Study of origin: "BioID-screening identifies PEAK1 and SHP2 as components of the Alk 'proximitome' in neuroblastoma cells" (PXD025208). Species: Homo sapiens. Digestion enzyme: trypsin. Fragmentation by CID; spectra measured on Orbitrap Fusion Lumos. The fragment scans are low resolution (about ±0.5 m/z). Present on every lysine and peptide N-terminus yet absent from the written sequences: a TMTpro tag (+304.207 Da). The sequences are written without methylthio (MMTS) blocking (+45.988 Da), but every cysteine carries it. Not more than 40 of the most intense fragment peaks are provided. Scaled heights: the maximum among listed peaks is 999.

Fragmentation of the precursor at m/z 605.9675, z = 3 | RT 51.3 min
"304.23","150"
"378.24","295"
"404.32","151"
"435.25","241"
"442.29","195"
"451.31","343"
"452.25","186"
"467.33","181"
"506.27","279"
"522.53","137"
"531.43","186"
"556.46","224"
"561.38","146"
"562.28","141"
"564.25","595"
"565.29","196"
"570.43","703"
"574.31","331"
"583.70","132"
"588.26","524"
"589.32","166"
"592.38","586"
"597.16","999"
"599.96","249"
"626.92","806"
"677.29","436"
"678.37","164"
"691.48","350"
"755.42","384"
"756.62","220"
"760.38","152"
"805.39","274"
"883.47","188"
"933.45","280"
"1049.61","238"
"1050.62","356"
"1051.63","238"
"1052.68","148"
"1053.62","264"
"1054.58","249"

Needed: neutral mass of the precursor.
First m/z − 1.00728, then × 3: 1814.881 Da.

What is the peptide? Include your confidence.
SEAYQQQIEMER
Confidence: confident, 99%
Alternatives: none in contention

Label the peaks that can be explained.
b(8)(2+) = 626.92, b(7)(2+) = 570.43, y(4) = 564.25, b(3) = 592.38, y(5) = 677.29, b(4) = 755.42, b(9)(2+) = 691.48, b(3)-H2O = 574.31, b(4)(2+) = 378.24, y(7) = 933.45, b(6)(2+) = 506.27, y(6) = 805.39, precursor-H2O(3+) = 599.96, y(3) = 435.25, y(4) iso1 = 565.29, b(5) = 883.47, y(8)(2+) = 531.43, y(7)(2+) = 467.33, y(5) iso1 = 678.37, y(2) = 304.23, b(7)-H2O(2+) = 561.38

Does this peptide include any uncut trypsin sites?
No missed sites.